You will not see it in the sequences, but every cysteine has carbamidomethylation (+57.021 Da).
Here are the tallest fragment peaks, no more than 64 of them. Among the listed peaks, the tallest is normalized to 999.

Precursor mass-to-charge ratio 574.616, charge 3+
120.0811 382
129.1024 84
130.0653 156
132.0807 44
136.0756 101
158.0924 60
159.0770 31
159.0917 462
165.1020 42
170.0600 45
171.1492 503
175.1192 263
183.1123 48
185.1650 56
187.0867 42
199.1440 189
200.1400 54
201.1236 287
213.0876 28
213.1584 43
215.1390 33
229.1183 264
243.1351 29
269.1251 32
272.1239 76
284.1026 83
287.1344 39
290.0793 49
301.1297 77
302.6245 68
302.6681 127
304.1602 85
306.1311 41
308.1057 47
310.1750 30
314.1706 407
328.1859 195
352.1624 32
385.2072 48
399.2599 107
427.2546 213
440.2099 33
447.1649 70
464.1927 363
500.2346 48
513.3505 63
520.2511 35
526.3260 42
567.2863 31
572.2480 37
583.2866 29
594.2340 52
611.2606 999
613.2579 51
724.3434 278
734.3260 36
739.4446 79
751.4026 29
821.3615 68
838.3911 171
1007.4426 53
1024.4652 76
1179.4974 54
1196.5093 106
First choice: VVDLVGDWNIFCER
Confidence: 0.99
Other possibilities: none close
Modified residues: only the fixed ones
Theoretical neutral mass: 1720.8243 Da
Intensity explained: 80%
Source protein: Adenylosuccinate synthetase (EmuJ_001056900, A0A068YL28)
Protein positions: 141-154
Species: Echinococcus multilocularis
Stretches of unproven order: G6-D7
Annotation: imm. F at 120.0811, y(1)-NH3 at 158.0924, imm. W at 159.0917, a(2) at 171.1492, y(1) at 175.1192, int. LV-CO at 185.1650, b(2) at 199.1440, int. DL-CO at 201.1236, int. LV at 213.1584, int. DL at 229.1183, int. VGD at 272.1239, y(2)-NH3 at 287.1344, int. CE at 290.0793, int. WN at 301.1297, y(2) at 304.1602, y(4)++ at 306.1311, int. FC at 308.1057, b(3) at 314.1706, int. VDL at 328.1859, int. DLVG at 385.2072, a(4) at 399.2599, b(4) at 427.2546, y(3)-NH3 at 447.1649, y(3) at 464.1927, b(5) at 526.3260, y(4)-NH3 at 594.2340, y(4) at 611.2606, y(5) at 724.3434, y(6)-NH3 at 821.3615, y(6) at 838.3911, y(7)-NH3 at 1007.4426, y(7) at 1024.4652, y(9)-NH3 at 1179.4974, y(9) at 1196.5093

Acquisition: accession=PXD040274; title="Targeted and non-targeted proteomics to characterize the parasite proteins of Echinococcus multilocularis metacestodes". The sample derives from Echinococcus multilocularis. The sample: material: metacestode vesicle tissue; method: nanoLC C18, Q Exactive, data-dependent label-free. Digestion: trypsin. The data were collected using HCD fragmentation.